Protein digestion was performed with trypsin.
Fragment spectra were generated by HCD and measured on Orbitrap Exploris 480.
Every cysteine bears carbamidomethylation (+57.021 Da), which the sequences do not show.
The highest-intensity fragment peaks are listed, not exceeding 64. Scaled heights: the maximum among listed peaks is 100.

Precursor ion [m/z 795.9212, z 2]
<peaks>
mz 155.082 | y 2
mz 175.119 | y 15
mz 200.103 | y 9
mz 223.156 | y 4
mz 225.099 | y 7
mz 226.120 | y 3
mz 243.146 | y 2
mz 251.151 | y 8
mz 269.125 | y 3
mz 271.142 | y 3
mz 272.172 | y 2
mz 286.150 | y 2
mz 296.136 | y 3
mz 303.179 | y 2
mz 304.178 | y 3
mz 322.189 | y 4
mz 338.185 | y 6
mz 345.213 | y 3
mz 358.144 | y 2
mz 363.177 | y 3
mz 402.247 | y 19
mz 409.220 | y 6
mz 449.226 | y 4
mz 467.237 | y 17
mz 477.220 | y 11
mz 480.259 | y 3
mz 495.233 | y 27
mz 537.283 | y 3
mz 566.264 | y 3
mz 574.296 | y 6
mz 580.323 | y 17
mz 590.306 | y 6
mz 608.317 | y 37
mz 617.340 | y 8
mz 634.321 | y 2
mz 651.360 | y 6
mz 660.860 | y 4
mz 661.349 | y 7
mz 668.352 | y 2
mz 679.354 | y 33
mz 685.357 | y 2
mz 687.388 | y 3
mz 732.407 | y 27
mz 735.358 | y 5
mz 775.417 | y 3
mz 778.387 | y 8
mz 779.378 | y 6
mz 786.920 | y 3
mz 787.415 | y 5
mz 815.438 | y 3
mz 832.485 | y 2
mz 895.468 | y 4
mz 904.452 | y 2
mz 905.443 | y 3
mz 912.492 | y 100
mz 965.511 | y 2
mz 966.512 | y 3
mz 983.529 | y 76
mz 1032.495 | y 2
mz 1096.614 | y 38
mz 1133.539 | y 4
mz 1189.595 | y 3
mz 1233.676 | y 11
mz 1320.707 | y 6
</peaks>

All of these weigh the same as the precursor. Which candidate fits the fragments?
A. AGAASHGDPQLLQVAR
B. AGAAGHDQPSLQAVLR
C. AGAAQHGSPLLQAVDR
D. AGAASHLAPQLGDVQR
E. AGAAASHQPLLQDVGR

D, AGAASHLAPQLGDVQR.

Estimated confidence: 0.99
What each peak is:
- 175.119: y1
- 303.179: y2
- 402.247: y3
- 574.296: y5
- 815.438: y7
- 912.492: y8
- 983.529: y9
- 1096.614: y10
- 1233.676: y11
- 617.340: y11^2+
- 1320.707: y12
- 660.860: y12^2+
- 200.103: b3
- 271.142: b4
- 495.233: b6
- 608.317: b7
- 679.354: b8
- 1189.595: b13
- 286.150: y2-NH3
- 895.468: y8-NH3
- 965.511: y9-H2O
- 966.512: y9-NH3
- 477.220: b6-H2O
- 590.306: b7-H2O
- 661.349: b8-H2O
- 243.146: a4
- 467.237: a6
- 580.323: a7
- 651.360: a8
- 786.920: parent-H2O^2+
- 787.415: parent-NH3^2+
- 223.156: HL-CO internal
- 225.099: SH internal
- 226.120: PQ internal
- 251.151: HL internal
- 296.136: ASH internal
- 322.189: HLA internal
- 338.185: SHL internal
- 409.220: ASHL internal